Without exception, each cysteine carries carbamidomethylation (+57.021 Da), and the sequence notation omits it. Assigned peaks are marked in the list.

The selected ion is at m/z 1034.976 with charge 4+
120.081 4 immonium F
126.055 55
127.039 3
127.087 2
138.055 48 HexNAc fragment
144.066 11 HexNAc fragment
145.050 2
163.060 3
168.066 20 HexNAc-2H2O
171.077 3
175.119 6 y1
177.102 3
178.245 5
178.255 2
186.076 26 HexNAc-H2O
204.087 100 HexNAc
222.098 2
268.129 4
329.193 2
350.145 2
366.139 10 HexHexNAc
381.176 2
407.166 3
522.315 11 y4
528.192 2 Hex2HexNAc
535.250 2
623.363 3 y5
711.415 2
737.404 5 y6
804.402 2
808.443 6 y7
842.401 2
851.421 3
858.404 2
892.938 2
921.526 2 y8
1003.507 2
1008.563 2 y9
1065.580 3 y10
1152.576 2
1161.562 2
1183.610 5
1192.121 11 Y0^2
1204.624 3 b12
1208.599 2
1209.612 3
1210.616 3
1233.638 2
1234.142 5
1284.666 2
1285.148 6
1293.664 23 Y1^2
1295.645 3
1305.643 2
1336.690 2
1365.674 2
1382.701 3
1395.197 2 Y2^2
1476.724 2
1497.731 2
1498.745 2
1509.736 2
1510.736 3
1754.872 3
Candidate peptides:
  LGLSFNSISAVDNGSLANTPHLR plus an N-glycan near 1753 Da; its composition is open, taking the precursor as the M+1 isotope peak - 0.90
Observed mass: 4135.875 Da

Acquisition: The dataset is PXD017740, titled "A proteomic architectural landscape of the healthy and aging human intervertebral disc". The sample was prepared from Homo sapiens. Recorded for this sample: material: intervertebral disc; extract: 4M guanidine hydrochloride extract, tryptic peptides; fraction: high pH reversed-phase fraction 2. Peptides were produced with trypsin as the protease. Spectra from Orbitrap Fusion Lumos, fragmentation method HCD.